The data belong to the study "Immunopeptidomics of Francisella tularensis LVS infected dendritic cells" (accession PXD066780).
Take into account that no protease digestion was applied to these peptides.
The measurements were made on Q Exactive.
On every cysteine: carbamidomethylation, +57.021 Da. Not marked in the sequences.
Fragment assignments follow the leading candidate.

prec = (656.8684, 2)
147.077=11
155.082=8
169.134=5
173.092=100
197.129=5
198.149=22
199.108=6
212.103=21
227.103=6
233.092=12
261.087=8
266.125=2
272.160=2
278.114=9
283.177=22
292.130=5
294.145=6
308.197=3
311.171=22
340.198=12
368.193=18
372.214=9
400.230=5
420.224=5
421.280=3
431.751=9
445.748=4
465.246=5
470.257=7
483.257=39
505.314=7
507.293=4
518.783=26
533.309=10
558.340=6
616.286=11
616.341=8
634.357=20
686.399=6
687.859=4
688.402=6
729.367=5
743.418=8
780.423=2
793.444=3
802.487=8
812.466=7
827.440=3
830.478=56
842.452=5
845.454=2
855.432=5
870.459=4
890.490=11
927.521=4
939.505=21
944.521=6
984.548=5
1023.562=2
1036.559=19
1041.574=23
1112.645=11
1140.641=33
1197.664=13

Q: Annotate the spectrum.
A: 173.092 [y2] | 830.478 [b8] | 483.257 [y6] | 1140.641 [b12] | 1041.574 [b11] | 311.171 [y4-H2O] | 212.103 [int. PGG] | 634.357 [b6] | 368.193 [int. PGGVG] | 1197.664 [b13] | 1112.645 [a12] | 533.309 [b5] | 155.082 [y2-H2O] | 802.487 [a8] | 616.341 [b6-H2O] | 505.314 [a5] | 812.466 [b8-H2O] | 199.108 [int. TP] | 292.130 [int. AGY] | 169.134 [int. PV-CO] | 197.129 [int. PV] | 420.224 [b4] | 984.548 [b10] | 507.293 [int. PVPGGV] | 780.423 [y9] | 272.160 [y3] | 1023.562 [b11-H2O]

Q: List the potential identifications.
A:
1. KAGYITPVPGGVGP	99%

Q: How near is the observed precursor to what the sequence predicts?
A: Expected m/z 656.8666; deviation +2.7 ppm.

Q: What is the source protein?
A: Bifunctional methylenetetrahydrofolate dehydrogenase/cyclohydrolase, mitochondrial (Mthfd2, P18155, Mus musculus), residues 301 to 314.